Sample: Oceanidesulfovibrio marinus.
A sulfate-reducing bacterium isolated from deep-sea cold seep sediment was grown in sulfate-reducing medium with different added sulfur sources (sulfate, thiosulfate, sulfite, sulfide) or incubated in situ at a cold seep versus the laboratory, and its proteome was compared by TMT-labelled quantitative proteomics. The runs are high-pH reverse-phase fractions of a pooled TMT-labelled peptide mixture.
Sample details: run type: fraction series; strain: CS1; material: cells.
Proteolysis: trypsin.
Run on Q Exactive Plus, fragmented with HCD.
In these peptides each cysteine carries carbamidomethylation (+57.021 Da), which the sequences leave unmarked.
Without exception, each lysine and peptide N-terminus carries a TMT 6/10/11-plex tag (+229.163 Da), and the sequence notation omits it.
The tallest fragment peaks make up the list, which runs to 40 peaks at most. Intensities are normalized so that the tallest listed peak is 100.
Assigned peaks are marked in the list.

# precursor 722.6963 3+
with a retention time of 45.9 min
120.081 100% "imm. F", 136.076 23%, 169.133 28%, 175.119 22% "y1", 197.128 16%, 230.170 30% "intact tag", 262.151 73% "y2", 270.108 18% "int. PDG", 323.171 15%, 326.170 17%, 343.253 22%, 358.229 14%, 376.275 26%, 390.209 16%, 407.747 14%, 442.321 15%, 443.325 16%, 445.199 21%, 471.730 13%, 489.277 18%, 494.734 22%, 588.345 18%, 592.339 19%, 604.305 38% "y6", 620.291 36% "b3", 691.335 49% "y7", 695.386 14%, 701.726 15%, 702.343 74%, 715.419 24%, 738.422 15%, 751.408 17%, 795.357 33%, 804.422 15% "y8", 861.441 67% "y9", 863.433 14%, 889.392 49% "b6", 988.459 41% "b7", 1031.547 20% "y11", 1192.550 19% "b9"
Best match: M[Oxidation]ENPDGVFGIGLSGGLDSR
Assignment confidence: 0.99
Mods: oxidation on M1
Calculated monoisotopic mass: 2165.0626 Da
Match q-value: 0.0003
Precursor neutral mass: 2165.067 Da
Order not shown by the fragments: M1-N3, P4-G6, G14-D17